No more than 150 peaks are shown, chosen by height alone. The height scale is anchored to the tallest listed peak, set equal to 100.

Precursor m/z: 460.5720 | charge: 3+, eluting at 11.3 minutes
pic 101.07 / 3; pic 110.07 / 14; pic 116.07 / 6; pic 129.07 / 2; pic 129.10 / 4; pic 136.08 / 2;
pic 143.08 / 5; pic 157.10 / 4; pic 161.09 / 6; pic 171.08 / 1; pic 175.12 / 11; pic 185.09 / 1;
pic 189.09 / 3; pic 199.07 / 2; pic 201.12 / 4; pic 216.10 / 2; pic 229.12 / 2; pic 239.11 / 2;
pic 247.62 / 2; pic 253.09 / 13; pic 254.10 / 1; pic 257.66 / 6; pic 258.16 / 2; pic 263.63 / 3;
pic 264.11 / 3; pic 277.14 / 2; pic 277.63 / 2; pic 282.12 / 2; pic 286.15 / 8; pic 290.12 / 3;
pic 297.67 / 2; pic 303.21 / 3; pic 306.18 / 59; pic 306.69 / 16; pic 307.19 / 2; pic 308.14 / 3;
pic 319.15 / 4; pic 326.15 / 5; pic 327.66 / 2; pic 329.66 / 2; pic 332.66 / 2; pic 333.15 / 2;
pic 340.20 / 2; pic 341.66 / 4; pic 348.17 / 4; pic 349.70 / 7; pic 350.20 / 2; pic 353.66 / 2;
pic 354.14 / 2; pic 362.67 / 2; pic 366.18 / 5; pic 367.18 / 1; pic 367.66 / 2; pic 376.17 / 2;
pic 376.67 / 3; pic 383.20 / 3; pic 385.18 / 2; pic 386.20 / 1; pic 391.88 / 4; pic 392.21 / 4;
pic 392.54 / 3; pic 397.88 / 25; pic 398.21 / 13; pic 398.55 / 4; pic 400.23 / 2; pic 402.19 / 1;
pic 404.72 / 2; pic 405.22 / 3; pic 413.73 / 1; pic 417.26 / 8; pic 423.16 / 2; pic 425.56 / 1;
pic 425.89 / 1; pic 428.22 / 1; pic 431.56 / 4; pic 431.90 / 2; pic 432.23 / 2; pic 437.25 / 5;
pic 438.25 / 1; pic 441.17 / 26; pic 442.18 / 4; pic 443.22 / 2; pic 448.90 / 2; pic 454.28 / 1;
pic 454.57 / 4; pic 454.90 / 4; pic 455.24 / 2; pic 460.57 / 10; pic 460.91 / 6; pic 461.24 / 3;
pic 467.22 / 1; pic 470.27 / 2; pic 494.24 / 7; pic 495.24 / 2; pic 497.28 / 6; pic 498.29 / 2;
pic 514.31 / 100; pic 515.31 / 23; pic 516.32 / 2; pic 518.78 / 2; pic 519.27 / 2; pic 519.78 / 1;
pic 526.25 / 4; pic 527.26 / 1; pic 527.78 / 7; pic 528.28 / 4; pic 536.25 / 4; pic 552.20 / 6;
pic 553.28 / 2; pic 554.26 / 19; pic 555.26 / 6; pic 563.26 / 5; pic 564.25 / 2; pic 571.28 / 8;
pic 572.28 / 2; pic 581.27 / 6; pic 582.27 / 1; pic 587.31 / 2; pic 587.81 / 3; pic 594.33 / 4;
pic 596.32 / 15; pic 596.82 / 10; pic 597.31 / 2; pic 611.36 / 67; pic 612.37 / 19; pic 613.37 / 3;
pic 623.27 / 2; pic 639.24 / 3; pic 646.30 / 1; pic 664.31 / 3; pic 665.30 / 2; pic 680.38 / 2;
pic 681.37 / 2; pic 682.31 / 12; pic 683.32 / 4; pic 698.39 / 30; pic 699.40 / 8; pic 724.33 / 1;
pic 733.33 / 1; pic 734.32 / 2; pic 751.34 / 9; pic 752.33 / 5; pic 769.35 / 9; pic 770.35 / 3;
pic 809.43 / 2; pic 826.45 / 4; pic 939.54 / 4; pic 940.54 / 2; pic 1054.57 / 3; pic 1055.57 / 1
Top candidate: STHDLQSPPNKR (99%)
PTMs: none; Elemental formula: C57H94N20O20; Monoisotopic mass: 1378.6953 Da; Error: -0.8 ppm; Neutral mass: 1378.694 Da
Peak assignments: 101.07 [Imm-Q], 110.07 [Imm-H], 157.10 [int(SP-CO)], 161.09 [a2], 171.08 [b2-H2O], 175.12 [y1], 185.09 [int(SP)], 189.09 [b2], 201.12 [int(DL-CO)], 216.10 [int(QS)], 229.12 [int(DL)], 239.11 [int(TH)], 253.09 [int(HD)], 254.10 [int(HD)+i], 257.66 [y4²⁺], 258.16 [y4²⁺+i], 277.63 [b5²⁺], 297.67 [y5-NH3²⁺], 303.21 [y2], 306.18 [y5²⁺], 306.69 [y5²⁺+i], 307.19 [y5²⁺+2i], 308.14 [b3-H2O], 326.15 [b3], 332.66 [b6-H2O²⁺], 333.15 [b6-NH3²⁺], 340.20 [int(PNK)], 341.66 [b6²⁺], 349.70 [y6²⁺], 350.20 [y6²⁺+i], 354.14 [int(THD)], 366.18 [int(HDL)], 376.17 [b7-H2O²⁺], 376.67 [b7-NH3²⁺], 385.18 [b7²⁺], 397.88 [y10³⁺], 398.21 [y10³⁺+i], 398.55 [y10³⁺+2i], 400.23 [y3-NH3], 404.72 [y7-H2O²⁺], 405.22 [y7-NH3²⁺], 413.73 [y7²⁺], 417.26 [y3], 423.16 [b4-H2O], 431.56 [y11³⁺], 431.90 [y11³⁺+i], 432.23 [y11³⁺+2i], 437.25 [int(PPNK)], 438.25 [int(PPNK)+i], 441.17 [b4], 442.18 [b4+i], 454.57 [prec-H2O³⁺], 454.90 [prec-H2O³⁺+i], 455.24 [prec-H2O³⁺+2i], 460.57 [prec³⁺], 460.91 [prec³⁺+i], 461.24 [prec³⁺+2i], 467.22 [int(THDL)], 470.27 [y8²⁺], 494.24 [int(HDLQ)], 495.24 [int(HDLQ)+i], 497.28 [y4-NH3], 498.29 [y4-NH3+i], 514.31 [y4], 515.31 [y4+i], 516.32 [y4+2i], 518.78 [y9-H2O²⁺], 519.27 [y9-NH3²⁺], 519.78 [y9-NH3²⁺+i], 527.78 [y9²⁺], 528.28 [y9²⁺+i], 536.25 [b5-H2O], 554.26 [b5], 555.26 [b5+i], 587.31 [y10-H2O²⁺], 587.81 [y10-H2O²⁺+i], 594.33 [y5-NH3], 596.32 [y10²⁺], 596.82 [y10²⁺+i], 597.31 [y10²⁺+2i], 611.36 [y5], 612.37 [y5+i], 613.37 [y5+2i], 664.31 [b6-H2O], 680.38 [y6-H2O], 681.37 [y6-NH3], 682.31 [b6], 683.32 [b6+i], 698.39 [y6], 699.40 [y6+i], 751.34 [b7-H2O], 752.33 [b7-H2O+i], 769.35 [b7], 770.35 [b7+i], 809.43 [y7-NH3], 826.45 [y7], 939.54 [y8], 940.54 [y8+i], 1054.57 [y9], 1055.57 [y9+i]

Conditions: The sample: run type: standard. Fragmentation by HCD. Material: synthetic peptides.